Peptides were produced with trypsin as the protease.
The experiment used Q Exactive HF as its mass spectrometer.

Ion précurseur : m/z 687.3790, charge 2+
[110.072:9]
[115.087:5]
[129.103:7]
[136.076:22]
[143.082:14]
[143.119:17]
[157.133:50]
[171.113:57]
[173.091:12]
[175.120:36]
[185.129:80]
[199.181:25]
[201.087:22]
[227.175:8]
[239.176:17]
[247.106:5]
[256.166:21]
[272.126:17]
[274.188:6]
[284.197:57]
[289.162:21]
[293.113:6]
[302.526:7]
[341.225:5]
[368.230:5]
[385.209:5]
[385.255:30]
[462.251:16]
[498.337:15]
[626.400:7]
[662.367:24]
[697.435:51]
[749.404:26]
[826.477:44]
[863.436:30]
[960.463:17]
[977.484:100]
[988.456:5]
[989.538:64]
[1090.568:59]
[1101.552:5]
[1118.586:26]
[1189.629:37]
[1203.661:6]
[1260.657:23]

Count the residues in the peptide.
12 residues long.

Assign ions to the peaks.
115.087: internal AA-CO, 136.076: imm(Y), 143.082: internal AA, 157.133: a2, 173.091: internal AE-CO, 175.120: y1, 185.129: b2, 201.087: internal AE, 256.166: b3, 272.126: internal AAE, 293.113: internal EY, 368.230: y3-NH3, 385.209: b4, 385.255: y3, 498.337: y4, 626.400: y5, 697.435: y6, 826.477: y7, 989.538: y8, 1101.552: y9-NH3, 1118.586: y9, 1189.629: y10, 1260.657: y11

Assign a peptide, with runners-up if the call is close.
{"IAAEYEAQLPLR": "90%"}
Likely interfering peptide: VAIINNSSLGMVR, charge 2, m/z 687.38; its peaks: 171.113: b2, 274.188: y2, 284.197: b3, 462.251: y4, 662.367: y6, 749.404: y7, 863.436: y8, 977.484: y9, 1090.568: y10, 1203.661: y11